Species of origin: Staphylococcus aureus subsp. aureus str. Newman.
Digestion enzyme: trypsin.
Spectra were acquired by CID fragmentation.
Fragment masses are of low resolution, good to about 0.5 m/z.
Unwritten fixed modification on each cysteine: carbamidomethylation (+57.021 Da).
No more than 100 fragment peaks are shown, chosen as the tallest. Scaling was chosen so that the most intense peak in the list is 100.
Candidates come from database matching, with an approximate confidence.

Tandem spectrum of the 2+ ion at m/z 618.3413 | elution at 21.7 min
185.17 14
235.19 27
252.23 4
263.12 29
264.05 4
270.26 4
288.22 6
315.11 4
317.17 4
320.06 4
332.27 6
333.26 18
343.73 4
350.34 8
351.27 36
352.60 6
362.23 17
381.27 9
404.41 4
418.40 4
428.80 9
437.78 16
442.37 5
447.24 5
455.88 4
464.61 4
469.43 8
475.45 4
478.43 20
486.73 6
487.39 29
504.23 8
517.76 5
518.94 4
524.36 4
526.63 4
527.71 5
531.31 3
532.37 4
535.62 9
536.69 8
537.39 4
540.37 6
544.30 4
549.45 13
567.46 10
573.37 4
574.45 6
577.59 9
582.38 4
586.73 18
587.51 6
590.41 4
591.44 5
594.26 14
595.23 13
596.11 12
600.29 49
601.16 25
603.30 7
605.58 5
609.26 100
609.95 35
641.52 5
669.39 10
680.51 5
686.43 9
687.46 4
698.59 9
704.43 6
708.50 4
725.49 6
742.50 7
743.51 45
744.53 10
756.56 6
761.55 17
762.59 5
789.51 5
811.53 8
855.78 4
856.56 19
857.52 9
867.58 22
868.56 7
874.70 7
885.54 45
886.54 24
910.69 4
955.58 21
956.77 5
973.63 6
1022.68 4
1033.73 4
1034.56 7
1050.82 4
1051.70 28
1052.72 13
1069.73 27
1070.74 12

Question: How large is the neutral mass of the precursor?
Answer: The m/z less the proton mass (1.00728), all multiplied by 2, is 1234.668 Da.

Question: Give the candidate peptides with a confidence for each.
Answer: YVVIGHSER(+10.01)R(+10.01) - 99%

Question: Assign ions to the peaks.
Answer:
y1: 185.17
y2: 351.27
y4: 567.46
y5: 704.43
y6: 761.55
y6++: 381.27
y7++: 437.78
y8: 973.63
y8++: 487.39
b2: 263.12
b3: 362.23
b4: 475.45
b5: 532.37
b6: 669.39
b7: 756.56
b8: 885.54
b9: 1051.70
y2-H2O: 333.26
y5-H2O: 686.43
y7-H2O: 856.56
y8-H2O: 955.58
b8-H2O: 867.58
b9-H2O: 1033.73
b9-NH3: 1034.56
a2: 235.19
a4: 447.24
prec-H2O++: 609.26
y6 isotope: 762.59
y7-H2O isotope: 857.52
b8-H2O isotope: 868.56
b8 isotope: 886.54
y8-H2O isotope: 956.77
b9 isotope: 1052.72

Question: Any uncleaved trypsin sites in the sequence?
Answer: Count: 0.

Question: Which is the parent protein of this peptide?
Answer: Triosephosphate isomerase (tpiA, A6QF83), residues 92 to 101.

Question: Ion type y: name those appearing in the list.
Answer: y1, y2, y4, y5, y6, y7 and y8.